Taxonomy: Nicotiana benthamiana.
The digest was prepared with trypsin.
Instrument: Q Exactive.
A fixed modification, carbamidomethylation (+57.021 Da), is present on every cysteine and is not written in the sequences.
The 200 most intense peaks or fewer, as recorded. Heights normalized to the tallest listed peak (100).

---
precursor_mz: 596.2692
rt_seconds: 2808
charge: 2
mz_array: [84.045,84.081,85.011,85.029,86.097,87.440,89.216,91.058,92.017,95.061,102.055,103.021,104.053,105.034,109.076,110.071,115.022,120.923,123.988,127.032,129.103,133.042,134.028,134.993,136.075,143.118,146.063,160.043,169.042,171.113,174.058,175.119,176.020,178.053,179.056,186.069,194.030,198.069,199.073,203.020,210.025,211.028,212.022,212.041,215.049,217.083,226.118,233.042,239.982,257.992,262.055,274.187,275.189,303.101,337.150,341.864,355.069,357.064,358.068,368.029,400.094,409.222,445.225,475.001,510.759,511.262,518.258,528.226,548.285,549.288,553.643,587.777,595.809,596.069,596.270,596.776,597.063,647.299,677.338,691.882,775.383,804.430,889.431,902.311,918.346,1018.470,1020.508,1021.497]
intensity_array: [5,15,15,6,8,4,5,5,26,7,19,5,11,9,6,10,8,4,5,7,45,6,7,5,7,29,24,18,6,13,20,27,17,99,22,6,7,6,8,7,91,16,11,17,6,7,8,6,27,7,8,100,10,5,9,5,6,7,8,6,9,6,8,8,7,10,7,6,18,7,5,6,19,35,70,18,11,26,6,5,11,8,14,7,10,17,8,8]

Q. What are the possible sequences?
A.
1. [Acetyl]-MENKEEDVR, probability 99%

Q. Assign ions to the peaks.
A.
84.045: immonium E-H2O
84.081: immonium K-NH3
102.055: immonium E
104.053: immonium M
146.063: a1
174.058: b1
175.119: y1
274.187: y2
275.189: y2 iso1
303.101: b2
445.225: y7++
518.258: y4
596.270: precursor++
596.776: precursor++ iso1
647.299: y5
775.383: y6
889.431: y7
918.346: b7
1018.470: y8

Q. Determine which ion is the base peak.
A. The peak at m/z 274.187 belongs to y2, i.e. the last 2 residues (VR), charge 1+.

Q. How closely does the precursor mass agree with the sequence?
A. Calculation gives m/z 596.2692, hence an error of +0.1 ppm.